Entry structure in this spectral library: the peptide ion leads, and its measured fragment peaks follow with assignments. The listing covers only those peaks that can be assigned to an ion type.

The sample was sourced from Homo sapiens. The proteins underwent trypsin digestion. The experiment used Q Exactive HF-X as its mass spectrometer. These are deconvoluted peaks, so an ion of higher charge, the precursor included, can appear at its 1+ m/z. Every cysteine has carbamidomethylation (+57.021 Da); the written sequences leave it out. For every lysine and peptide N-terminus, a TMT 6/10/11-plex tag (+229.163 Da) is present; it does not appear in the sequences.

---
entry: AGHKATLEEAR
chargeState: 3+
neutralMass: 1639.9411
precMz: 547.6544
mz_values: [1640.951, 1395.799, 1340.753, 1266.760, 1024.633, 1006.621, 789.412, 718.377, 569.360, 503.817, 495.289, 467.293, 426.777, 375.200, 358.230, 301.208, 273.213, 246.157, 230.171, 229.130, 175.119, 158.093, 112.087, 110.072, 102.055]
intensity_values: [100, 20, 12, 26, 17, 8, 7, 3, 9, 6, 4, 4, 7, 9, 4, 6, 8, 56, 85, 6, 45, 15, 8, 14, 5]
assignment: ["prec", "b9", "y10", "b8", "b6", "b6-H2O", "y7", "y6", "b7 2+", "b6-H2O 2+", "b3", "a3", "b4 2+", "y3", "b2", "b1", "a1", "y2", "whole tag", "y2-NH3", "y1", "y1-NH3", "immonium R-NH3", "immonium H", "immonium E"]
Estimated confidence: firm

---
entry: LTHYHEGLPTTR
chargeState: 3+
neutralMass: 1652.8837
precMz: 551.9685
mz_values: [1067.550, 1010.528, 910.476, 881.487, 853.490, 773.418, 755.404, 744.426, 716.431, 644.375, 581.363, 563.352, 474.268, 457.242, 444.303, 426.293, 343.256, 315.260, 301.130, 276.168, 273.136, 267.110, 259.141, 249.099, 239.115, 230.171, 175.119, 171.113, 158.093, 143.118, 136.076, 112.087, 110.072, 102.055]
intensity_values: [14, 6, 23, 6, 17, 35, 4, 19, 16, 45, 53, 6, 22, 16, 32, 5, 15, 6, 6, 5, 6, 11, 5, 5, 9, 52, 41, 6, 13, 5, 29, 7, 100, 14]
assignment: ["b7", "b6", "y8", "b5", "a5", "y7", "y7-H2O", "b4", "a4", "y6", "b3", "b3-H2O", "y4", "y4-NH3", "b2", "b2-H2O", "b1", "a1", "int(HY)", "y2", "int(HY-CO)", "int(HE)", "y2-NH3", "int(HE-H2O)", "int(TH)", "whole tag", "y1", "int(GL)", "y1-NH3", "int(GL-CO)", "immonium Y", "immonium R-NH3", "immonium H", "immonium E"]
Estimated confidence: firm